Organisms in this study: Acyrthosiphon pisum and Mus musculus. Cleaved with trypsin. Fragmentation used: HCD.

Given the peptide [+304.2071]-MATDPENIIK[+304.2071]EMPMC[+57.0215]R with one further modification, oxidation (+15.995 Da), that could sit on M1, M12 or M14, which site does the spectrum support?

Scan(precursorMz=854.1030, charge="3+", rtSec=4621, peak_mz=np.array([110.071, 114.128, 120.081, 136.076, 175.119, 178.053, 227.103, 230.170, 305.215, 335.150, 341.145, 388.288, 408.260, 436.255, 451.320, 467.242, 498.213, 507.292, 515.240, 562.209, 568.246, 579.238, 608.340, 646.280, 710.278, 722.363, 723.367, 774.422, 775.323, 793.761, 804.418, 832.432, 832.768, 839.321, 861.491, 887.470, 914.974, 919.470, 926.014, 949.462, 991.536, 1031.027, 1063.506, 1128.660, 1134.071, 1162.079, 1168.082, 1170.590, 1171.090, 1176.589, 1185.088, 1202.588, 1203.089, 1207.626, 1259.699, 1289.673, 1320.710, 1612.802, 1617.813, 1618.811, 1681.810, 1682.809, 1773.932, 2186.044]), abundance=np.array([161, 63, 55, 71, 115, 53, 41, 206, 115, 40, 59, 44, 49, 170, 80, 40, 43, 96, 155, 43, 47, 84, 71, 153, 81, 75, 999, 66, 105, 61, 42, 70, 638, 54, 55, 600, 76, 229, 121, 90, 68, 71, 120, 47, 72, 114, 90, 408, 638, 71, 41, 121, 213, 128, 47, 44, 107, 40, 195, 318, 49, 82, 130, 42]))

The site that agrees with y4 at 579.238 and b12^2 at 991.536 is M14 and not M12. Agreement with b1 at 436.255, b4 at 723.367 and y12^2 at 919.470 is found for M14 but not for M1. The modification resides on M14; written in full, [+304.2071]-MATDPENIIK[+304.2071]EMPM[+15.9949]C[+57.0215]R.

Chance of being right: 99%
Peak assignments: 175.119: y1, 335.150: y2, 579.238: y4, 710.278: y5, 839.321: y6, 919.470: y12^2, 436.255: b1, 507.292: b2, 608.340: b3, 723.367: b4, 949.462: b6, 1063.506: b7, 1176.589: b8, 1289.673: b9, 861.491: b10^2, 926.014: b11^2, 991.536: b12^2, 515.240: y4-CH4SO, 562.209: y4-NH3, 646.280: y5-CH4SO, 775.323: y6-CH4SO, 1207.626: y7-CH4SO, 1320.710: y8-CH4SO, 1773.932: y12-CH4SO, 887.470: y12-CH4SO^2, 1185.088: b15-NH3^2, 408.260: a1, 832.768: precursor-CH4SO^3, 341.145: internal PEN, 305.215: cleaved tag